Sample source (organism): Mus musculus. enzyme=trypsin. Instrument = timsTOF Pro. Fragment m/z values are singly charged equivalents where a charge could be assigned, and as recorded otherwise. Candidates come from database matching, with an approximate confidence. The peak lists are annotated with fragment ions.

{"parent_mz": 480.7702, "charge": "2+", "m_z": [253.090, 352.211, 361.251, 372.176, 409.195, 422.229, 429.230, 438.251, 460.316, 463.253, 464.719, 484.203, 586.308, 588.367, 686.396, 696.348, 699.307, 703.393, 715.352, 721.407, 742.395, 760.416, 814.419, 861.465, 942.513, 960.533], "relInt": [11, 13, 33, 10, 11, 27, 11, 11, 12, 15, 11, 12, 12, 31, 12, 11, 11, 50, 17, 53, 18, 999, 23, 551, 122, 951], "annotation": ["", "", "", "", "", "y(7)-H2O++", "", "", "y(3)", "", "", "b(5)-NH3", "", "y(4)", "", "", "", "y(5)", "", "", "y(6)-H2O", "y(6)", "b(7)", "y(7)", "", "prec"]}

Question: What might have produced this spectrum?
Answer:
1. VTGDQVK[+86.0368]K	0.85
2. VTGDQVKK[+86.0368]	0.05
These differ only in where the modification sits.

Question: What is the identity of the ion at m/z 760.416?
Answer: Ion y(6) is the peak at m/z 760.416: the last 6 residues (GDQVKK), charge 1+.

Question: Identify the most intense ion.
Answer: The identity of the m/z 760.416 peak is y(6): the last 6 residues (GDQVKK), charge 1+.

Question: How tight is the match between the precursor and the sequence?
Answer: The deviation from the calculated m/z of 480.7717 is -3.0 ppm.